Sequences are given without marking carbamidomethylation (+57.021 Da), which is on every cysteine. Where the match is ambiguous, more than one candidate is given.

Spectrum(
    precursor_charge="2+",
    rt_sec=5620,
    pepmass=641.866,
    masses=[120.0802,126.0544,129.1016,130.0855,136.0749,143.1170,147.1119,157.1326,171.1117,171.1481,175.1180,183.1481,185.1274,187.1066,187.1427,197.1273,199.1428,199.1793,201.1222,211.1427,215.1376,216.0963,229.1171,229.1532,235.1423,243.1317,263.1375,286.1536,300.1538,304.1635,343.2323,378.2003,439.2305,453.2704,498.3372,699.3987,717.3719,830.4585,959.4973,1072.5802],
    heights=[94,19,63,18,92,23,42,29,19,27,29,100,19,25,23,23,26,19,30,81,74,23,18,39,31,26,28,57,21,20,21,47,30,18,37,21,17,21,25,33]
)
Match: PLLEIEIEQAK
Probability: 0.99
Chemical formula: C58H99N13O19 | Theoretical neutral mass: 1281.7180 Da | Matched intensity: 36% | Cleavages seen: 5 of 10 | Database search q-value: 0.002 | Residues whose order the peaks leave open: P1-L2, E6-A10
Fragment annotation:
  129.1016 y1-18
  130.0855 y1-17
  147.1119 y1
  183.1481 a2
  201.1222 y2-17
  211.1427 b2
  286.1536 y5-17^2
  453.2704 b4
  717.3719 y6
  830.4585 y7
  959.4973 y8
  1072.5802 y9

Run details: The sample was digested using trypsin. The peptide ions were fragmented by HCD; the mass spectrometer was Q Exactive Plus.